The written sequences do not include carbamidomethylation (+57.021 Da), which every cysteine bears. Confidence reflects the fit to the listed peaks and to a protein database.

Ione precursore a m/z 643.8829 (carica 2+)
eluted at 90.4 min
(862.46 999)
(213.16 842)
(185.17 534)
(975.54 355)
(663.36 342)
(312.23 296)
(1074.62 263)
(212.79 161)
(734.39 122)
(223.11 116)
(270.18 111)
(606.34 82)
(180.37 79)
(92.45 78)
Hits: {"VIVIGAAGGGIFGR": "90%"}
Modified residues: none
Share of listed intensity explained: 90%
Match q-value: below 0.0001
Protein match: Universal stress protein (NMQ05_14305, A0ACD4B3Q7)
Position in protein: 105-118
Measured neutral mass: 1285.751 Da
Order not fixed by the main ion series: V1-I2, G5-A6, G9-R14
Annotation: 185.17 = a2; 213.16 = b2; 270.18 = int. VIG; 312.23 = b3; 606.34 = y6; 663.36 = y7; 734.39 = y8; 862.46 = y10; 975.54 = y11; 1074.62 = y12

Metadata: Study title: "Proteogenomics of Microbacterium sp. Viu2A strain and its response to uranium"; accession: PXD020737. Source species: Microbacterium sp. The enzyme used for digestion was trypsin. The peptides were measured on Q Exactive HF.